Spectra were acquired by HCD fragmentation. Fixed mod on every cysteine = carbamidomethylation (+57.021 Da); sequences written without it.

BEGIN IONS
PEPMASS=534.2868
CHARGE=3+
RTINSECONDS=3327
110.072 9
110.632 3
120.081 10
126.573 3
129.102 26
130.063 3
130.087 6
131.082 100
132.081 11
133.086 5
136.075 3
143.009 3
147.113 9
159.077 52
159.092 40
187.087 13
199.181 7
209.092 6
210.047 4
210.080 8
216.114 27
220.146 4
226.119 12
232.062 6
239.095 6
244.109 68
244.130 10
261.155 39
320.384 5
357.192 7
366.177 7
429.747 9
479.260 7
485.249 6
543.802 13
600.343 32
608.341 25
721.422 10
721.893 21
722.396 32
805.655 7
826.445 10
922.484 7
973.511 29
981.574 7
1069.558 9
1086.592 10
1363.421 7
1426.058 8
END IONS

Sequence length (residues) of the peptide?
Length: 14 residues.

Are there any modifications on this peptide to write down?
Modifications to report: none.

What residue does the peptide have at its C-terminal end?
K, lysine.

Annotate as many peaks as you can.
mz,ion
110.072,Imm-H
120.081,Imm-F
129.102,y1-H2O
130.087,y1-NH3
131.082,y2 2+
147.113,y1
159.077,b2
159.092,Imm-W
216.114,int(GW-CO)
244.109,int(GW)
244.130,y2-NH3
261.155,y2
357.192,int(GWL)
366.177,int(LDH)
429.747,y7 2+
479.260,int(LLDH)
485.249,int(HLSF)
543.802,y9 2+
600.343,y10 2+
608.341,y5
721.422,y6
721.893,y12 2+
722.396,y12 2+ isotope
973.511,y8
1086.592,y9

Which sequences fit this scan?
SAGWLLDHLSFINK, 99%

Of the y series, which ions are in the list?
y1, y2, y5, y6, y7, y8, y9, y10 and y12.

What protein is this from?
N(6)-adenine-specific methyltransferase METTL4 (METTL4, Q8N3J2), residues 8 to 21.